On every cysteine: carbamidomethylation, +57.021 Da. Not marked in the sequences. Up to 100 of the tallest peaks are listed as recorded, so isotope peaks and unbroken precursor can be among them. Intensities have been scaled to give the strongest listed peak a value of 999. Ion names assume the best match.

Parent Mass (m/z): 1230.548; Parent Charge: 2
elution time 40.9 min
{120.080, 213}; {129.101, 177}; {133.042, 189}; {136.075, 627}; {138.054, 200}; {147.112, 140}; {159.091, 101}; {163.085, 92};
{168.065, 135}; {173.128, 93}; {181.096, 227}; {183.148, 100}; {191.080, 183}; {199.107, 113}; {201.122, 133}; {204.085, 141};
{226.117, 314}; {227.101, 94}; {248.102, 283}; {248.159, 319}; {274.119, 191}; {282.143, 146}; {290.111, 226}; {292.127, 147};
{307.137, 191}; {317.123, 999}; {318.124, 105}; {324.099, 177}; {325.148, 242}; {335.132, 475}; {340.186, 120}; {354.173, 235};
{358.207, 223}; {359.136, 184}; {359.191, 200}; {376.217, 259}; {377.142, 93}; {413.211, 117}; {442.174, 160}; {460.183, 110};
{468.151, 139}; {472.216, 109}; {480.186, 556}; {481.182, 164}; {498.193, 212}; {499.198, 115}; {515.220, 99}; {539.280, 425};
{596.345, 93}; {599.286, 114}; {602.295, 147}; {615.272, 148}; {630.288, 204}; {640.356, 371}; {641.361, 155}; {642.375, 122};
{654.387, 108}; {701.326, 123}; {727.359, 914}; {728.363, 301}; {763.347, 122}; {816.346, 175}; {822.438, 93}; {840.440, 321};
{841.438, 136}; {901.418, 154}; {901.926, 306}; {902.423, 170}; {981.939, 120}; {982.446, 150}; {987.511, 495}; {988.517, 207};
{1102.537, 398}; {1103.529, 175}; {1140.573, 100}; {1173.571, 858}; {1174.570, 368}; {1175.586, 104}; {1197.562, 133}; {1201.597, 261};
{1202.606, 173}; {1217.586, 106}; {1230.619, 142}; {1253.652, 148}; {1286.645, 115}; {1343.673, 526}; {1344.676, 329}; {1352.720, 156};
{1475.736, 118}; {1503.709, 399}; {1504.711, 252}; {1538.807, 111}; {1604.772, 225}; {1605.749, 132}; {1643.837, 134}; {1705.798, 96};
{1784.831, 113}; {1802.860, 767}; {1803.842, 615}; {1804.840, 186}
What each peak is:
120.080,immonium F
129.101,y1-H2O
133.042,immonium C(cam)
136.075,immonium Y
147.112,y1
163.085,a1
173.128,internal LS-CO
181.096,internal PT-H2O
191.080,b1
199.107,internal PT
201.122,internal LS
248.102,b2
248.159,y2
292.127,internal YQ
307.137,a3
317.123,b3-H2O
318.124,b3-H2O isotope
324.099,internal YC
335.132,b3
358.207,y3-H2O
359.136,internal CPT
359.191,y3-NH3
376.217,y3
460.183,internal CPTT
468.151,internal GSYC
480.186,b4-H2O
498.193,b4
499.198,b4 isotope
539.280,y4
630.288,internal PTTCGI
727.359,y6
728.363,y6 isotope
822.438,y7-H2O
840.440,y7
841.438,y7 isotope
901.926,y16++
902.423,y16++ isotope
981.939,y17++
982.446,y17++ isotope
987.511,y8
988.517,y8 isotope
1102.537,y9
1173.571,y10
1174.570,y10 isotope
1286.645,y11
1343.673,y12
1344.676,y12 isotope
1503.709,y13
1504.711,y13 isotope
1604.772,y14
1705.798,y15
1784.831,y16-H2O
1802.860,y16
Peptide: [Carbamyl]-FGSYCPTTCGIADFLSTYQTK (prob. 90%)
Chemical formula: C108H158N26O36S2
Matched intensity: 67%
Measured neutral mass: 2459.081 Da
Order not fixed by the main ion series: S16-T17

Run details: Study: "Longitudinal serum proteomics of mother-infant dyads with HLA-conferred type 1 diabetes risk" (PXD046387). Organism of origin: Homo sapiens. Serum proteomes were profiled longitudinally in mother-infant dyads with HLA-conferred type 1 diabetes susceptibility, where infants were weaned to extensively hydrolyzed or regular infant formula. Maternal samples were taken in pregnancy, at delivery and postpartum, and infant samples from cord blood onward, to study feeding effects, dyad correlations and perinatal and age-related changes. Recorded for this sample: material: cord blood serum; clinical group: HLA-conferred type 1 diabetes risk; time: birth. Enzymatic digestion was performed using trypsin. MS/MS on Q Exactive HF, fragmentation by HCD.